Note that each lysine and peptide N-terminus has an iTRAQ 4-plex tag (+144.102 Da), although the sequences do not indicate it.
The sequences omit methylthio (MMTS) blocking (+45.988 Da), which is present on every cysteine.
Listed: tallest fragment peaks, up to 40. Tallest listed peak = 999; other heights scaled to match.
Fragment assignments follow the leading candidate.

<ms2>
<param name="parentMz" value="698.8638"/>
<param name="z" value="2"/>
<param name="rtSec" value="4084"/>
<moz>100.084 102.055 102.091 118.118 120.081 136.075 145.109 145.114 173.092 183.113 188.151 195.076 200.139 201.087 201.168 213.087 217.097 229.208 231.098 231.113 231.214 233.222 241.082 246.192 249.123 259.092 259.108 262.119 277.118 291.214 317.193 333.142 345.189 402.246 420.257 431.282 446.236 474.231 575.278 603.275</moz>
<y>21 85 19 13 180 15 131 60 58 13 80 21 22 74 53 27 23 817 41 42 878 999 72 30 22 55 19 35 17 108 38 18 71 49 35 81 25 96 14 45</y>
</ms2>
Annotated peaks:
291.214 y1
420.257 y2
345.189 b2
474.231 b3
603.275 b4
402.246 y2-H2O
188.151 a1
317.193 a2
446.236 a3
575.278 a4
102.055 imm E
120.081 imm F
145.109 tag ion
Ranked matches:
* AEEEFNIEK (98%)
Mods: only the fixed ones
Monoisotopic mass: 1395.7125 Da
Precursor mass error: +0.4 ppm
Matched intensity: 21%
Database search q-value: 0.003
Residues whose order the peaks leave open: A1-E2, F5-I7

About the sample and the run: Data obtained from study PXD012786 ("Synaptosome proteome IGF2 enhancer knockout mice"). The origin of the sample is Mus musculus. Sample conditions: strain: 129S1 background; material: striatal synaptosomes; itraq channels: wild type and Igf2 enhancer knockout striatum pools. The proteins had been digested by trypsin. Spectra from Q Exactive.